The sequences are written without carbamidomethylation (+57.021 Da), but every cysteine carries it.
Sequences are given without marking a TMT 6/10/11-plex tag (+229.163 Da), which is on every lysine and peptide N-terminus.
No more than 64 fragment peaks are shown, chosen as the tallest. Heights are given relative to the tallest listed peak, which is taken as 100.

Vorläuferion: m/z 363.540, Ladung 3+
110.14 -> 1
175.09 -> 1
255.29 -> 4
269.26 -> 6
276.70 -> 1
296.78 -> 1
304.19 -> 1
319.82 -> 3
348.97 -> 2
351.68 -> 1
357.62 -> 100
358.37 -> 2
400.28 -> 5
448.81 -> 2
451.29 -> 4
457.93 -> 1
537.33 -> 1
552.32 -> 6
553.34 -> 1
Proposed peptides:
  GLHTFER - 99%
Calculated mass: 1087.5977 Da
Bond coverage: 3 of 6
From protein: Agrin (Agrn, A2ASQ1)
Protein's organism: Mus musculus
Residues whose order the peaks leave open: G1-L2, F5-R7
Fragment annotation:
269.26	b3²⁺
319.82	b4²⁺
357.62	prec-H2O³⁺
400.28	b2
451.29	y3
552.32	y4
553.34	y4 13C

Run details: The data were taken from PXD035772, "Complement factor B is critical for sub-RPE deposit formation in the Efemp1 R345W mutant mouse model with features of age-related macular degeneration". The sample analysed here came from Mus musculus. The digestion used trypsin. Acquisition details: instrument Orbitrap Fusion Lumos, fragmentation CID. Fragment tolerance: 0.5 m/z.